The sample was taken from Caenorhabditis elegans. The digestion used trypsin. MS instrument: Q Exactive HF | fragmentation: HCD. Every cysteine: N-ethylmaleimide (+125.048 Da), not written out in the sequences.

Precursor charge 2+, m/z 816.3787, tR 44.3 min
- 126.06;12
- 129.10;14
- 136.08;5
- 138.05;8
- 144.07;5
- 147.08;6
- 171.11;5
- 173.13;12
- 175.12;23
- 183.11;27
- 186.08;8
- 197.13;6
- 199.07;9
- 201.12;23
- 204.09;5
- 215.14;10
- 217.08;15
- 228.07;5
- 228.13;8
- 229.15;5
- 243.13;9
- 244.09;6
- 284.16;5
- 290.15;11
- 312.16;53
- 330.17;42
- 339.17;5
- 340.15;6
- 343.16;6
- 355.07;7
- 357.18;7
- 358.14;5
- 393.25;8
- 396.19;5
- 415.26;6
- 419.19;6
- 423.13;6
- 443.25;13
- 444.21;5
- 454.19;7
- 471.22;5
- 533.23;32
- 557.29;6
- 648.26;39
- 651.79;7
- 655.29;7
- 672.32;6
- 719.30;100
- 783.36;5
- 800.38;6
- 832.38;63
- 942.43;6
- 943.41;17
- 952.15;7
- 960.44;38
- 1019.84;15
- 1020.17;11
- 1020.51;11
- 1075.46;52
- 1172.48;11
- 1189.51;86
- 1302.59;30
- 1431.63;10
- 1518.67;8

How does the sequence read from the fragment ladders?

For precursor m/z 816.3787 and charge 2+: neutral mass 1630.743 Da.

y series | from C-terminus | start H2O + H+ (19.018):
y1 175.12: +156.10 = R
y2 290.15: +115.03 = D
y3 419.19: +129.04 = E
y4 533.23: +114.04 = N
y5 648.26: +115.03 = D
y6 719.30: +71.04 = A
y7 832.38: +113.08 = L/I
y8 960.44: +128.06 = Q
y9 1075.46: +115.02 = D
y10 1189.51: +114.05 = N
y11 1302.59: +113.08 = L/I
y12 1431.63: +129.04 = E
y13 1518.67: +87.04 = S
The gap from the last y ion to the whole peptide (MH+) is 113.08, which corresponds to L/I

The b-ion series, read from the N-terminus, with a start of 1.007 (one proton):
b2 201.12: +200.11 = a mass that would fit L/I + S, or T + V
b3 330.17: +129.05 = E
b4 443.25: +113.08 = L/I
b5 557.29: +114.04 = N
b6 672.32: +115.03 = D
b7 800.38: +128.06 = Q

Match = LSELNDQLADNEDR, mass (calc.) = 1630.743 Da. Note that the steps do not separate L from I.

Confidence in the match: firm
Assigned peaks: a2+ = 173.13, y1+ = 175.12, b2-H2O+ = 183.11, SE-H2O internal = 199.07, b2+ = 201.12, EL-CO internal = 215.14, SE internal = 217.08, LN internal = 228.13, EL internal = 243.13, DQ internal = 244.09, y2+ = 290.15, b3-H2O+ = 312.16, b3+ = 330.17, ELN-H2O internal = 339.17, LND internal = 343.16, ELN internal = 357.18, NDQ internal = 358.14, a4+ = 415.26, y3+ = 419.19, b4+ = 443.25, SELN internal = 444.21, LNDQ internal = 471.22, y4+ = 533.23, b5+ = 557.29, y5+ = 648.26, y11++ = 651.79, b6-NH3+ = 655.29, b6+ = 672.32, y6+ = 719.30, b7-NH3+ = 783.36, b7+ = 800.38, y7+ = 832.38, y8-H2O+ = 942.43, y8-NH3+ = 943.41, y8+ = 960.44, y9+ = 1075.46, y10-NH3+ = 1172.48, y10+ = 1189.51, y11+ = 1302.59, y12+ = 1431.63, y13+ = 1518.67